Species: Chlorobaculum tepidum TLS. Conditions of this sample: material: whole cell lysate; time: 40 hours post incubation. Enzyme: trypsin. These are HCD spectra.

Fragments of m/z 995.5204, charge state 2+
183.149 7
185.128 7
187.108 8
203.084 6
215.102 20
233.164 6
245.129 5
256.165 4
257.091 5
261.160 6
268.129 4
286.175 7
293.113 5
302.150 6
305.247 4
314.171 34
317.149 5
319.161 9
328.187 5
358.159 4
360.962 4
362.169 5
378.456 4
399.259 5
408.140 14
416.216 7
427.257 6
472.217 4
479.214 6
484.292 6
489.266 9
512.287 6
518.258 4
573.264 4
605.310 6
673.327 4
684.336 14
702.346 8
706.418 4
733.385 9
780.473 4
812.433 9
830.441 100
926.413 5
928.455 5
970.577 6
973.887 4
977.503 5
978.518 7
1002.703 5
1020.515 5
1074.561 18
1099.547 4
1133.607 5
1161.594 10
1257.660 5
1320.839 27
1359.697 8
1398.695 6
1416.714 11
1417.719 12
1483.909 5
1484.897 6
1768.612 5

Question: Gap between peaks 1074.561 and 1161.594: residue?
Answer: Measured gap 87.033 versus residue mass 87.032: a match to serine (S).

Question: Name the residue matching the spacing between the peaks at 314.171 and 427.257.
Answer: The gap comes to 113.086. The residue that fits is leucine or isoleucine (L/I), residue mass 113.084.

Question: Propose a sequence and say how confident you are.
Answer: VDVIFGPTSPFPPFGIGDK, 0.99

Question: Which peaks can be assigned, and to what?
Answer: 187.108 [a2], 215.102 [b2], 233.164 [internal IF-CO], 245.129 [internal PF], 261.160 [internal IF], 286.175 [a3], 302.150 [internal FGP], 314.171 [b3], 319.161 [y3], 328.187 [internal DVI], 399.259 [a4], 427.257 [b4], 489.266 [y5], 512.287 [internal PPFGI], 733.385 [y7], 812.433 [y8-H2O], 830.441 [y8], 977.503 [y9], 1074.561 [y10], 1161.594 [y11], 1257.660 [b12], 1359.697 [y13], 1398.695 [y14-H2O], 1416.714 [y14], 1417.719 [y14 13C]

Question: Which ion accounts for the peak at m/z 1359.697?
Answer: The peak at m/z 1359.697 is y13: the last 13 residues (PTSPFPPFGIGDK), charge 1+.

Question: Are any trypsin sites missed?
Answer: None present.